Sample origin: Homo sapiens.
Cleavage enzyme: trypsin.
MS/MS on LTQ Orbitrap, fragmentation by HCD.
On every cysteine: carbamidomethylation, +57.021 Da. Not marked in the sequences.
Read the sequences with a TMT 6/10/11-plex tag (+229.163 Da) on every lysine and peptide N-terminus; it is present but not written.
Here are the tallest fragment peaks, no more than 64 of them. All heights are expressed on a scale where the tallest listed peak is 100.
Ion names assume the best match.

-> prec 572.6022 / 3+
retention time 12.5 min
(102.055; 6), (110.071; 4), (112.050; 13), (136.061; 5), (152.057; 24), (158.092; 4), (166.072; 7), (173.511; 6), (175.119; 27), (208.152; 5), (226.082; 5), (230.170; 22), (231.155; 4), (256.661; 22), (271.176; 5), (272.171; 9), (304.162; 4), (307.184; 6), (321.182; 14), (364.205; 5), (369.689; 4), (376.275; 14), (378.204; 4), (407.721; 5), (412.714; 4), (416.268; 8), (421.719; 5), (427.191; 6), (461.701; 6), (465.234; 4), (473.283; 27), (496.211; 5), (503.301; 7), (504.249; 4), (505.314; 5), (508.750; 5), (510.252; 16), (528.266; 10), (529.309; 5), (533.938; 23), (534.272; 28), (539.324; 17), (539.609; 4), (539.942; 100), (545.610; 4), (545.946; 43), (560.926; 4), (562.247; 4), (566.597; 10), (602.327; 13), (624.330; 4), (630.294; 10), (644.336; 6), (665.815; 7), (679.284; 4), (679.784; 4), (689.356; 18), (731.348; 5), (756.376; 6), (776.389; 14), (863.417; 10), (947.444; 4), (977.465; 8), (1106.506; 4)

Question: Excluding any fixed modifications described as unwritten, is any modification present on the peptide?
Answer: Yes, this peptide has phosphorylation on S3.

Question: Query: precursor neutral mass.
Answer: Neutral mass = 3 × (m/z − 1.00728) = 1714.785 Da.

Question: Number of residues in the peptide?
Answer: A total of 14 residues.

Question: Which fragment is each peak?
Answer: {"y1 +R": 175.119, "y5": 473.283, "y6 +E": 602.327, "y7 +S": 689.356, "y8 +S": 776.389, "y9 +S": 863.417, "y10 +N": 977.465, "y11 +E": 1106.506, "b5^2": 427.191, "b11^2": 679.284, "y1-NH3": 158.092, "y2-NH3": 271.176, "b3-H3PO4^2": 256.661, "b4-H3PO4^2": 321.182, "b5-H3PO4^2": 378.204, "b6-H3PO4^2": 421.719, "b6-H2O^2": 461.701, "b7-H3PO4^2": 465.234, "b8-H3PO4^2": 508.750, "b11-H3PO4^2": 630.294, "b12-H3PO4^2": 665.815, "p-H3PO4^3": 539.942, "p-H2O^3": 566.597, "immonium E": 102.055, "tag ion": 230.170, "b11^2 M+1": 679.784}

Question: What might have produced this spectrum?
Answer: RGS(+79.97)ENSSSEGGALR
ID confidence: very strong

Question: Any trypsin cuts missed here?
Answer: 1 left uncut: after R1.

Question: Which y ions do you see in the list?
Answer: y1, y5, y6, y7, y8, y9, y10 and y11.